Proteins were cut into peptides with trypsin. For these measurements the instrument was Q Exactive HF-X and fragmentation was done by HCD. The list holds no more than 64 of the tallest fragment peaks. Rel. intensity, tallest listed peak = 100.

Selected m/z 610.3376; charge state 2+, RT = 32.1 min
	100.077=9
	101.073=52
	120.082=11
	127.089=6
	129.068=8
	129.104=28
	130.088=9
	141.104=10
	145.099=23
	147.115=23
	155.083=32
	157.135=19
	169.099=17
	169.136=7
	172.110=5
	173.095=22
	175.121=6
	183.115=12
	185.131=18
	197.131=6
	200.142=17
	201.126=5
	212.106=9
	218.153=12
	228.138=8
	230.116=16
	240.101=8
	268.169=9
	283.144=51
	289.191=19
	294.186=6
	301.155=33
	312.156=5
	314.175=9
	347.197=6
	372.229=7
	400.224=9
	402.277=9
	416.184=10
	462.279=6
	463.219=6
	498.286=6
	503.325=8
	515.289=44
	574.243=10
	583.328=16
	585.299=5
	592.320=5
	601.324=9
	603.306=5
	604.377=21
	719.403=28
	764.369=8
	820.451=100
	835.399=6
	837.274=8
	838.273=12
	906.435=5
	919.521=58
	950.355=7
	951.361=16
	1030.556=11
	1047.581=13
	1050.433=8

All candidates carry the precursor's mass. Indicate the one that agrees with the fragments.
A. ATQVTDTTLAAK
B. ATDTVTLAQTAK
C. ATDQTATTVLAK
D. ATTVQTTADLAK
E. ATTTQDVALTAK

A, ATQVTDTTLAAK. Matched fragment ions of the b and y series: 13 for A, 4 for B, 5 for C, 5 for D and 5 for E.

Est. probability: 99%
Ions assigned: y8 820.451, y9 919.521, imm Q 101.073, b3-18 283.144, y10-18^2+ 515.289, b3 301.155, b2-18 155.083, y1-18 129.104, y7 719.403, a2 145.099, y1 147.115, b2 173.095, y6 604.377, internal LA-28 157.135, y3 289.191, internal LA 185.131, y2-18 200.142, internal TQ 230.116, y10 1047.581, y2 218.153, y10-17 1030.556, y4 402.277, b4 400.224, y1-17 130.088, internal TQ-18 212.106, internal QV 228.138, y5 503.325, a4 372.229, y2-17 201.126